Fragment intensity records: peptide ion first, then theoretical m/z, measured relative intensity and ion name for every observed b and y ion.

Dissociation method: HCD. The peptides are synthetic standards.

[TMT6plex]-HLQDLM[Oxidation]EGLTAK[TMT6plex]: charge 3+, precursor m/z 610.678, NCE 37
362.203 10000 (b4++); 548.361 7998 (y3+); 723.399 6401 (b4+); 447.313 5200 (y2+); 376.276 4299 (y1+); 836.483 2900 (b5+);
718.466 2800 (y5+); 418.745 2600 (b5++); 367.229 2200 (b1+); 492.263 2100 (b6++); 480.313 1899 (b2+); 661.445 1600 (y4+);
847.509 1600 (y6+); 608.372 1400 (b3+); 304.690 1000 (b3++); 585.295 900 (b8++); 556.784 700 (b7++); 983.518 400 (b6+);
1169.582 400 (b8+); 274.684 200 (y3++); 1112.561 200 (b7+); 994.544 100 (y7+)

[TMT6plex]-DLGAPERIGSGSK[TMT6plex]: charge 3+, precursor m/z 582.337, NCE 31
700.907 10000 (y12++); 586.340 8750 (b4+); 345.197 6250 (b1+); 467.288 6250 (y7++); 664.383 6250 (y5+); 484.772 5000 (b7++);
644.365 5000 (y11++); 777.467 3750 (y6+); 812.435 3750 (b6+); 515.303 2500 (b3+); 520.329 2500 (y3+); 580.335 2500 (y9++);
607.361 2500 (y4+); 376.276 1250 (y1+); 458.281 1250 (b2+); 463.308 1250 (y2+)

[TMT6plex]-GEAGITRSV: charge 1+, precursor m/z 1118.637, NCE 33
703.410 10000 (y7+); 914.526 4199 (b7+); 657.377 3601 (b5+); 544.293 2600 (b4+); 416.234 2300 (b2+); 487.271 2000 (b3+);
758.425 2000 (b6+); 1001.558 1400 (b8+); 361.219 900 (y3+); 632.373 800 (y6+); 462.267 600 (y4+)

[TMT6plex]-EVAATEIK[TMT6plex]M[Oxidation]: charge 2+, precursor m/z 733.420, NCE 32
650.897 10000 (b8++); 359.213 6899 (b1+); 830.446 6201 (b6+); 458.281 5098 (b2+); 943.530 5098 (b7+); 529.318 4700 (b3+);
600.355 4199 (b4+); 1008.560 1899 (y7+); 636.395 1801 (y3+); 1107.628 1700 (y8+); 937.523 1300 (y6+); 523.311 1200 (y2+);
866.485 1100 (y5+); 765.438 800 (y4+)

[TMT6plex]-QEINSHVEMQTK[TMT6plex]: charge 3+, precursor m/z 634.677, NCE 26
583.804 10000 (b8++); 469.748 9702 (b6++); 865.465 7598 (y5+); 519.282 6802 (b7++); 736.422 4299 (y4+); 605.382 4099 (y3+);
477.323 3701 (y2+); 649.324 3701 (b9++); 713.353 2800 (b10++); 964.534 2400 (y6+); 801.430 2200 (b5+); 376.276 1700 (y1+);
763.877 900 (b11++); 551.300 800 (y7++); 938.489 800 (b6+); 487.271 400 (b2+); 594.816 400 (y8++); 368.715 300 (y4++);
600.355 300 (b3+); 708.379 300 (y10++); 482.770 200 (y6++); 772.901 200 (y11++); 1037.558 200 (b7+); 358.229 100 (b1+)

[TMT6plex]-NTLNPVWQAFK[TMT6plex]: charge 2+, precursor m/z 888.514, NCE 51
344.213 10000 (b1+); 445.261 7100 (b2+); 672.388 3999 (b4+); 558.345 2600 (b3+); 376.276 1899 (y1+); 523.344 1000 (y2+);
594.381 600 (y3+); 769.441 400 (b5+); 722.440 100 (y4+); 868.509 100 (b6+)

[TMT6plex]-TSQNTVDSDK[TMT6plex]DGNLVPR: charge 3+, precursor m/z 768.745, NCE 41
655.389 10000 (y6+); 272.172 5498 (y2+); 564.340 4099 (y8++); 665.370 3999 (y10++); 660.351 2600 (b4+); 910.955 2600 (b13++);
175.119 2500 (y1+); 331.218 2500 (b1+); 546.308 2300 (b3+); 975.494 2300 (b7+); 418.250 1801 (b2+); 761.399 1801 (b5+);
825.423 1500 (b11++); 371.240 1100 (y3+); 860.468 900 (b6+); 1177.553 900 (b9+); 484.324 800 (y4+); 770.416 700 (y7+);
853.934 500 (b12++); 967.497 500 (b14++); 1065.558 500 (b16++); 1127.673 500 (y8+); 722.883 400 (y11++); 598.367 300 (y5+);
621.854 300 (y9++); 767.909 300 (b10++); 822.941 300 (y13++); 879.963 300 (y14++); 987.508 300 (y16++); 1017.031 300 (b15++);
772.418 200 (y12++); 1062.526 200 (b8+); 1329.732 200 (y10+); 1444.759 200 (y11+)